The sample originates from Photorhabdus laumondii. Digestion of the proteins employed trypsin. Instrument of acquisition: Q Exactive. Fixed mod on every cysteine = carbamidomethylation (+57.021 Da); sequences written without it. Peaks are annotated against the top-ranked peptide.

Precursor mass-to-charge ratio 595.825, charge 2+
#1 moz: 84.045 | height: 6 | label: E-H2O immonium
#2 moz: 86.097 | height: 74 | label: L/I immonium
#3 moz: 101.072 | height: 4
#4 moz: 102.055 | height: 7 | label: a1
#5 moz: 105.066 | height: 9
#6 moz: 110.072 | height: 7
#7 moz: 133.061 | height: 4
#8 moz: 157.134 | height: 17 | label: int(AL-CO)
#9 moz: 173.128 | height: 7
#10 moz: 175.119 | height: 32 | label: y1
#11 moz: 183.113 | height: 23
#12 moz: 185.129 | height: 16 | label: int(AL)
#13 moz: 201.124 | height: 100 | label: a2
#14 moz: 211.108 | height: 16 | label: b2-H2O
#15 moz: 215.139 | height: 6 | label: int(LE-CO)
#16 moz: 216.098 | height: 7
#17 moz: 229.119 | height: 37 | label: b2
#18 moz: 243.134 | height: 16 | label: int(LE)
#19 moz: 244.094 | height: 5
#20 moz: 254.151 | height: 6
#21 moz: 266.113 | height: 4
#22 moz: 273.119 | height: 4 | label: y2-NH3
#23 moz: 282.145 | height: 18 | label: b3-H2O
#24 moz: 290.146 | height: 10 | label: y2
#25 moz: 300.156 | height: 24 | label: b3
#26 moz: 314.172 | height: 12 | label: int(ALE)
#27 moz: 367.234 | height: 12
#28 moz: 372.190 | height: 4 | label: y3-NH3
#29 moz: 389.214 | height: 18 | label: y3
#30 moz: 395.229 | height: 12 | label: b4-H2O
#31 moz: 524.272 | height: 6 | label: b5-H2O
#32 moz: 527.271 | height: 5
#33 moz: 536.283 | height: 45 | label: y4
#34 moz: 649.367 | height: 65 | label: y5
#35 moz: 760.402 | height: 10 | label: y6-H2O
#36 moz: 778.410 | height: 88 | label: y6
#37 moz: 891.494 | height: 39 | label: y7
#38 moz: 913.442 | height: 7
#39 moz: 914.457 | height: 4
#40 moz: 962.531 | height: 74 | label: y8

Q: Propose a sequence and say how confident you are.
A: EVALELFVDR, 99%

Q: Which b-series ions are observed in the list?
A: b2 and b3.

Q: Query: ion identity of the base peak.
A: At m/z 201.124 the ion is a2, which denotes the first 2 residues (EV), charge 1+, minus CO.

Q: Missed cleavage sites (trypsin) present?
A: None.

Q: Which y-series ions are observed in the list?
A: y1, y2, y3, y4, y5, y6, y7 and y8.